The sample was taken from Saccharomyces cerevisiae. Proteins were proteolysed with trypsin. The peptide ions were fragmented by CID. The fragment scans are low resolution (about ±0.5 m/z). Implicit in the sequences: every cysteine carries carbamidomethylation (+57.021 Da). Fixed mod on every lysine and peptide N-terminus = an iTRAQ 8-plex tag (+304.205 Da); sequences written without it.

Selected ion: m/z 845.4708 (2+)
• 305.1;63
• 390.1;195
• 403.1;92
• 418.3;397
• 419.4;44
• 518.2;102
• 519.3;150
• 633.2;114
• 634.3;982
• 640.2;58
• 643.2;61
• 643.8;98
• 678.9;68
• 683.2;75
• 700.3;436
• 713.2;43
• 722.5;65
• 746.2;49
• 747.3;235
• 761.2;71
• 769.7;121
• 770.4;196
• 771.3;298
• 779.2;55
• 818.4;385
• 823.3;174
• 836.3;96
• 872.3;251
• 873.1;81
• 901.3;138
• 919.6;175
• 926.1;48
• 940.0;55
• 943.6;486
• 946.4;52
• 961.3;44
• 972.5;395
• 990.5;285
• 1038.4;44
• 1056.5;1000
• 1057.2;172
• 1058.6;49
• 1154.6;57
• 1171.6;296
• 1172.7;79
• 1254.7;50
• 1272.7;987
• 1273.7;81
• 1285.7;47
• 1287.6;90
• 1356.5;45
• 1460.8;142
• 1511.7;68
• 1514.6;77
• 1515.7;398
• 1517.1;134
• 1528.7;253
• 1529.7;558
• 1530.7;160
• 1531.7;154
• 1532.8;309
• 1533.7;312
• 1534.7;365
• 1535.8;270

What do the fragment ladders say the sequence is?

The precursor has m/z 845.4708 and charge 2+, which gives a neutral mass of 1688.927 Da.

y-ion ladder, read starting at the C-terminus, from H2O plus a proton (19.018):
y? 403.1: +384.1 = a gap that this step does not resolve
y? 700.3: +297.2 = a gap that may be C(+57.02) + H (this step gives no order)
y? 771.3: +71.0 = A
y? 872.3: +101.0 = T
y? 943.6: +71.3 = A
y? 1056.5: +112.9 = L/I
y? 1171.6: +115.1 = D
y? 1272.7: +101.1 = T
Mass difference, last y ion to MH+: 417.2 = L/I with the terminal +304.21

b series from the N-terminal end, starting value H+ (1.007):
b1 418.3: +417.3 = L/I with the terminal +304.21
b2 519.3: +101.0 = T
b3 634.3: +115.0 = D
b4 747.3: +113.0 = L/I
b5 818.4: +71.1 = A
b7 990.5: +172.1 = a gap that may be A + T, or D + G (this step gives no order)
b? 1287.6: +297.1 = a gap that may be C(+57.02) + H (this step gives no order)
b? 1515.7: +228.1 = a gap that may be D + L/I, or E + V, or M + P, or N + N (this step gives no order)
Difference between MH+ less water and the last b ion: 156.2 = R

Combined: LTDLATA{297.1}{228.1}R. These steps give only the mass of each gap. L = Leu or Ile.

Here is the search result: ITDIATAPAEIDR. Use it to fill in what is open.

The gap of 297.1 is PAE, calculated 297.132.
The gap of 228.1 is ID, calculated 228.111.
The peptide's calculated mass is 1688.925 Da.

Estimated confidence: 99%
Peak annotations:
y3 403.1
b1 418.3
b1 13C 419.4
b2 519.3
b3 634.3
y6 700.3
b4 747.3
y7 771.3
b5 818.4
precursor-H2O++ 836.3
y8 872.3
y8 13C 873.1
y9 943.6
b7-H2O 972.5
b7 990.5
y10-H2O 1038.4
y10 1056.5
y11-NH3 1154.6
y11 1171.6
y11 13C 1172.7
y12-H2O 1254.7
y12 1272.7
y12 13C 1273.7
b10 1287.6
b12 1515.7